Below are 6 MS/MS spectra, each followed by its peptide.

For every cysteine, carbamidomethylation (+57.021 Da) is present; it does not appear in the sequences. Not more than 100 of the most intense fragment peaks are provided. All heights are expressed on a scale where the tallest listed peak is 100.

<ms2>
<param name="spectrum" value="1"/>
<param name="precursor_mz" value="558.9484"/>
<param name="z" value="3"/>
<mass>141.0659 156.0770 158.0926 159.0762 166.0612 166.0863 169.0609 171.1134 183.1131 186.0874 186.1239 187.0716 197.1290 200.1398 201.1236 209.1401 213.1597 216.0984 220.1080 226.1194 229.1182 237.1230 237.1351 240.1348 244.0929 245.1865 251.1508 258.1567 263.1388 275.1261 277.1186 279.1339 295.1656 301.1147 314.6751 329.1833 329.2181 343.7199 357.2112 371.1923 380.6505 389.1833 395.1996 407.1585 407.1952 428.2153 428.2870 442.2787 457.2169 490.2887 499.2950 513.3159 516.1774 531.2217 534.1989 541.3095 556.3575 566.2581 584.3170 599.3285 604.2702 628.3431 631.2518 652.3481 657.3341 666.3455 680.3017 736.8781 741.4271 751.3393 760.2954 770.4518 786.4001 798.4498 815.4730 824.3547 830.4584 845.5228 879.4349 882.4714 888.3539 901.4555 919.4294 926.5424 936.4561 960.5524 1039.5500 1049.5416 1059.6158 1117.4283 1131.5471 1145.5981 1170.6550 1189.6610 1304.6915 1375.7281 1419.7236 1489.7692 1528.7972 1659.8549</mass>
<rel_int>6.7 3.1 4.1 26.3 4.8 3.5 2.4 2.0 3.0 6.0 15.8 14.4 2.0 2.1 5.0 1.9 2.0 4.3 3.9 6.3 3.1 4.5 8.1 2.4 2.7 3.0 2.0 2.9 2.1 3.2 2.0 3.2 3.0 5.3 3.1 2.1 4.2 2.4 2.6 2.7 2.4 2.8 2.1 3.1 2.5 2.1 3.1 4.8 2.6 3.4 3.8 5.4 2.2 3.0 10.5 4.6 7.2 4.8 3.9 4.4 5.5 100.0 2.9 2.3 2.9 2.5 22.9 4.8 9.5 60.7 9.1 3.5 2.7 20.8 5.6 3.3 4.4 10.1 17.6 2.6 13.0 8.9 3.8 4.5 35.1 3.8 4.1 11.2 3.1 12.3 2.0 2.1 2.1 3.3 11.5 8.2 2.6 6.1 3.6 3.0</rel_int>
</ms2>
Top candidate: DANADEVDTRKSQIL (very likely)
PTMs: none | Elemental formula: C68H115N21O28 | Organism: Caenorhabditis elegans | Measured neutral mass: 1673.823 Da | Order not shown by the fragments: D1-A2, D5-E6, T9-Q13
Explained peaks:
a2: 159.0762
b2: 187.0716
y7: 845.5228
b3: 301.1147
y8: 960.5524
y9: 1059.6158
y2: 245.1865
b2-H2O: 169.0609
y11++: 652.3481
y10-H2O: 1170.6550

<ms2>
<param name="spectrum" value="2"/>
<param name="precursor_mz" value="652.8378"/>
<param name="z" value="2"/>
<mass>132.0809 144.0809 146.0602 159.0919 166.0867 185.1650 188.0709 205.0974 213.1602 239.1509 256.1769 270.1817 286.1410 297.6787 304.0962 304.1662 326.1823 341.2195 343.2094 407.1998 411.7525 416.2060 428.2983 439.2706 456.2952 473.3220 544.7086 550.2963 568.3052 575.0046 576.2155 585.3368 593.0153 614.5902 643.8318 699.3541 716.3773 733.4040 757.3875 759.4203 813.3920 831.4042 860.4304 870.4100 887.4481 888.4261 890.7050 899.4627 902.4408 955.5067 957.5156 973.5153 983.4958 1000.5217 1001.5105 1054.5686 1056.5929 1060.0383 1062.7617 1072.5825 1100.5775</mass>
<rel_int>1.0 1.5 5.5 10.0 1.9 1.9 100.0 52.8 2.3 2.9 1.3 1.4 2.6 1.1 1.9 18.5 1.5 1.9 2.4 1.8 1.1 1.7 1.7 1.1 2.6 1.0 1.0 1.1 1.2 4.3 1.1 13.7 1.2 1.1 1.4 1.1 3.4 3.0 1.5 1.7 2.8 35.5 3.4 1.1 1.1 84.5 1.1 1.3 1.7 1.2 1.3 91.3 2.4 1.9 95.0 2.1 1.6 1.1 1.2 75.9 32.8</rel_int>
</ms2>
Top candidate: VRSIEMDGLVW (near certain)
PTMs: none | Elemental formula: C58H93N15O17S | Measured neutral mass: 1303.661 Da | Order not shown by the fragments: V1-R2
Explained peaks:
b9: 1001.5105
a9: 973.5153
b8: 888.4261
a10: 1072.5825
y1: 205.0974
b7: 831.4042
b10: 1100.5775
y2: 304.1662
b5: 585.3368
W immonium: 159.0919
a8: 860.4304
b6: 716.3773
b2-NH3: 239.1509
b7-H2O: 813.3920
b4: 456.2952
int DGL: 286.1410
b3: 343.2094
b9-H2O: 983.4958
int LV: 213.1602
int MDG: 304.0962
int LV-CO: 185.1650
b7-H2O++: 407.1998
b7++: 416.2060
a4: 428.2983
b3-NH3: 326.1823
precursor-H2O++: 643.8318
int GLV: 270.1817
b2: 256.1769
b5-NH3: 568.3052
b8-H2O: 870.4100
b4-NH3: 439.2706
b6-NH3: 699.3541

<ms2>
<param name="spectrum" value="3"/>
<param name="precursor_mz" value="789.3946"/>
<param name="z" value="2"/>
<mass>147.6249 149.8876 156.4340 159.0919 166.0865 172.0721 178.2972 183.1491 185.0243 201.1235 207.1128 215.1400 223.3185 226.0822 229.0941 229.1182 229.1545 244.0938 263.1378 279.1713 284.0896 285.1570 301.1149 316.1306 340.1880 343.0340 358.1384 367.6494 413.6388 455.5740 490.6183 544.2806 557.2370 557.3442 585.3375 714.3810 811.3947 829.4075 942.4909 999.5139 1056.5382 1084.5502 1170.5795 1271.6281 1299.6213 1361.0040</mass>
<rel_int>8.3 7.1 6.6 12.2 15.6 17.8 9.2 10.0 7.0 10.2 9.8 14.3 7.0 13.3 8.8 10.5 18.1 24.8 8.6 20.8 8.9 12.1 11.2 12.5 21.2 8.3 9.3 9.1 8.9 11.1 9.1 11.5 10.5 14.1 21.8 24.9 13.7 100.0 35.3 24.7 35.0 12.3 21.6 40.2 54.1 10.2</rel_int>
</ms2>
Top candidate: TDRLVEDLGGNELF (near certain)
PTMs: none | Elemental formula: C68H108N18O25 | Organism: Caenorhabditis elegans | Measured neutral mass: 1576.775 Da | Order not shown by the fragments: T1-V5
Explained peaks:
b7: 829.4075
b12: 1299.6213
a12: 1271.6281
b8: 942.4909
b10: 1056.5382
b6: 714.3810
int NE: 244.0938
b9: 999.5139
b5: 585.3375
b11: 1170.5795
y2: 279.1713
int GN: 172.0721
y1: 166.0865
a5: 557.3442
b7-H2O: 811.3947
int NE-H2O: 226.0822
int GNE: 301.1149
int VE: 229.1182
int VE-CO: 201.1235
int GGNE: 358.1384
int GGN: 229.0941

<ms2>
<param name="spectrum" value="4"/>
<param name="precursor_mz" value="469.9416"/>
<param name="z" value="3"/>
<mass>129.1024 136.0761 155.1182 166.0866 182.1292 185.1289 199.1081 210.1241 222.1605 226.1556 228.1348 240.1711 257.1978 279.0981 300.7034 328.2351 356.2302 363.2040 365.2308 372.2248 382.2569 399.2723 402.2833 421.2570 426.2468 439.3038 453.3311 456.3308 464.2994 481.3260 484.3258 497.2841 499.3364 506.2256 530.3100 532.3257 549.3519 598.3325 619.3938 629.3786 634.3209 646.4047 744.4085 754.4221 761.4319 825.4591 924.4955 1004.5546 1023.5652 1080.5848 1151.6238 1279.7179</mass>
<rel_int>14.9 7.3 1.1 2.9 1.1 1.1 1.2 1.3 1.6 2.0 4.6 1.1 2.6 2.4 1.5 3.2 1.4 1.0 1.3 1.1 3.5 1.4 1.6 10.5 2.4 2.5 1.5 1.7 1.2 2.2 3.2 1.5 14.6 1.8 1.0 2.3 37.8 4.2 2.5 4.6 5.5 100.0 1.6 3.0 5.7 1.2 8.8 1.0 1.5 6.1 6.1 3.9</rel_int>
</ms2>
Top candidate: KKAGVYDPKRVF (near certain)
PTMs: none | Elemental formula: C66H106N18O16 | Organism: Caenorhabditis elegans | Measured neutral mass: 1406.803 Da | Order not shown by the fragments: R10-V11
Explained peaks:
y5: 646.4047
y4: 549.3519
b2++: 129.1024
y3: 421.2570
y7: 924.4955
Y immonium: 136.0761
y9: 1080.5848
y10: 1151.6238
y6: 761.4319
b6-H2O: 629.3786
int AGV: 228.1348
y11: 1279.7179
int PKR: 382.2569
b5: 484.3258
b3: 328.2351
y1: 166.0866
b2: 257.1978
int YD: 279.0981
y4-NH3: 532.3257
int PKRV: 481.3260
int PK: 226.1556
a5: 456.3308
b7-H2O: 744.4085
y8: 1023.5652
int DPKR: 497.2841
int KAGV: 356.2302
b2-NH3: 240.1711

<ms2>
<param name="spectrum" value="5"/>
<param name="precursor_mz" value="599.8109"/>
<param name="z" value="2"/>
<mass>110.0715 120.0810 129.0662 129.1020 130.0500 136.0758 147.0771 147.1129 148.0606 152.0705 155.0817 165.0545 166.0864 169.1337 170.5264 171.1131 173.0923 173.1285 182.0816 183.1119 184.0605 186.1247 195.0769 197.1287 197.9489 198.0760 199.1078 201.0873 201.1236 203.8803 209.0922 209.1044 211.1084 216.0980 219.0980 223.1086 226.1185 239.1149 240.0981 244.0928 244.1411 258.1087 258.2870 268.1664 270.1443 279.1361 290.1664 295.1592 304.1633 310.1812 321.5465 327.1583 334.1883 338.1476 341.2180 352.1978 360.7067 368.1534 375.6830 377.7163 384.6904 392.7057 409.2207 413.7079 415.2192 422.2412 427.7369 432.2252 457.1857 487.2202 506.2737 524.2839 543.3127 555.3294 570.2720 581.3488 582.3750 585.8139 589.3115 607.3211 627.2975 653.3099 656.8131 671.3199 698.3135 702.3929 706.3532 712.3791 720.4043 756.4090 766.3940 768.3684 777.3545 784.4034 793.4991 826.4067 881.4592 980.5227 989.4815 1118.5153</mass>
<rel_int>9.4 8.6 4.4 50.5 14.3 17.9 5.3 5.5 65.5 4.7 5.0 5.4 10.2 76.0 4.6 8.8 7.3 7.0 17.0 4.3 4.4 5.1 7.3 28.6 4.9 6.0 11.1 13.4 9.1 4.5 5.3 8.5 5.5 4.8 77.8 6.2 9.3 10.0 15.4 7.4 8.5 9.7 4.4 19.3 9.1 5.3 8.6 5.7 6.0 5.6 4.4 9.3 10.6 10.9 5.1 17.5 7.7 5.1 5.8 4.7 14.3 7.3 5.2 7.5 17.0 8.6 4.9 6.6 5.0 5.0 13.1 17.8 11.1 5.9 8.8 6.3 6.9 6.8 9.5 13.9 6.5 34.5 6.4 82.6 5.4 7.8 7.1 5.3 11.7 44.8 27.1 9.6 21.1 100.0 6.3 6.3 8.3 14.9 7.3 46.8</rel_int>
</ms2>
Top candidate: LTHATM[Oxidation]LPVAE (near certain)
PTMs: oxidation on M6 | Elemental formula: C52H87N13O17S | Organism: Caenorhabditis elegans | Measured neutral mass: 1197.607 Da | Order not shown by the fragments: L1-H3, A4-T5
Explained peaks:
b7: 784.4034
b6: 671.3199
y2: 219.0980
y1: 148.0606
a7: 756.4090
b6-H2O: 653.3099
b2-H2O: 197.1287
b7-H2O: 766.3940
int PVA: 268.1664
b5: 524.2839
b3: 352.1978
y4: 415.2192
b9: 980.5227
y1-H2O: 130.0500
b6-CH4SO: 607.3211
y2-H2O: 201.0873
b5-H2O: 506.2737
b7-CH4SO: 720.4043
b3-H2O: 334.1883
int TH: 239.1149
H immonium: 110.0715
b6-H2O++: 327.1583
int VA: 171.1131
int HA: 209.1044
b8: 881.4592
b7++: 392.7057
int AT: 173.0923
b8-H2O++: 432.2252
int HATM[Oxidation]: 457.1857
int AT-H2O: 155.0817

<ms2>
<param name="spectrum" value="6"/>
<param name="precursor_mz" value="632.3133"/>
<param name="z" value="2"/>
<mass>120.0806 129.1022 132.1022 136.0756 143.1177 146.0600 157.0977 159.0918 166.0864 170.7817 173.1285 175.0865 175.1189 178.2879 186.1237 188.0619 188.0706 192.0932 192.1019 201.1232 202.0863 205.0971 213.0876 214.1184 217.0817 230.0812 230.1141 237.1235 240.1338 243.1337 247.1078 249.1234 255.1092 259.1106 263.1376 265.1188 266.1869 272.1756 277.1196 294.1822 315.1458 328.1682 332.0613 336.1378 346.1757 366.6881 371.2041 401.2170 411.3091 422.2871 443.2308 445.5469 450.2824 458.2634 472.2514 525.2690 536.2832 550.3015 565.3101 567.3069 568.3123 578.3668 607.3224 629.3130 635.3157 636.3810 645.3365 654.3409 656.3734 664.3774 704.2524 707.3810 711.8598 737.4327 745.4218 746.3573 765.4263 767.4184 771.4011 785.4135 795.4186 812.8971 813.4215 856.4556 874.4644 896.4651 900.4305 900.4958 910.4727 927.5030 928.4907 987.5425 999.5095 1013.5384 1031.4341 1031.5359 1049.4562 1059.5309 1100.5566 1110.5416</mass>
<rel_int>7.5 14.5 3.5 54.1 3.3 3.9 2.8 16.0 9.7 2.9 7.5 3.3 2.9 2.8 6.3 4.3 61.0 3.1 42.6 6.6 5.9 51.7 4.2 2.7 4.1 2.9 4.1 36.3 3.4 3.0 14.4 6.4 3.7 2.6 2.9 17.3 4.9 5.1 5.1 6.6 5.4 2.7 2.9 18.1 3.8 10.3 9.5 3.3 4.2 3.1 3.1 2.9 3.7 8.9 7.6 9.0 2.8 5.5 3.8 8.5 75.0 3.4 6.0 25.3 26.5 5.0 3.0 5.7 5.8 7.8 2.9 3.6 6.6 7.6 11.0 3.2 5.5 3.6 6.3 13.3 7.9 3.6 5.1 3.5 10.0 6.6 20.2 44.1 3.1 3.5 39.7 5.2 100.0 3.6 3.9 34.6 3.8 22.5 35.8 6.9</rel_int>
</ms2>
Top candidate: YTVDRPPVMW (near certain)
PTMs: none | Elemental formula: C59H86N14O15S | Organism: Caenorhabditis elegans | Measured neutral mass: 1262.612 Da | Order not shown by the fragments: V3-D4, P7-V8
Explained peaks:
y8: 999.5095
Y immonium: 136.0756
y1: 205.0971
a8: 900.4958
b8: 928.4907
a2: 237.1235
y9: 1100.5566
a9: 1031.5359
b5: 635.3157
y5: 629.3130
b9: 1059.5309
y2: 336.1378
b2: 265.1188
W immonium: 159.0918
b2-H2O: 247.1078
y6: 785.4135
b6++: 366.6881
int VDR: 371.2041
int TVDR: 472.2514
int TV-CO: 173.1285
int TV: 201.1232
int PPV: 294.1822
a5: 607.3224
b3-H2O: 346.1757
int RPPV: 450.2824
b8-H2O: 910.4727
int PVM: 328.1682

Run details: The sample was obtained from Caenorhabditis elegans. The study asks whether the disordered C-terminal domain of the synaptonemal complex protein SYP-4 carries phosphorylation sites that regulate meiotic crossovers in C. elegans. HA-tagged SYP-4 was immunoprecipitated from meiotic nuclei of synchronised young adults (three biological replicates; two trypsin-digested, one chymotrypsin-digested) and analysed for phosphosites. There are no treatment or genotype comparisons. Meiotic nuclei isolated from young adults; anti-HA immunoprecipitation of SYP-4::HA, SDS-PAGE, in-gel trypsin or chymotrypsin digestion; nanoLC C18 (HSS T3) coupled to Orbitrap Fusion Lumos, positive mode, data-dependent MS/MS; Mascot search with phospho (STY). Protease used: chymotrypsin.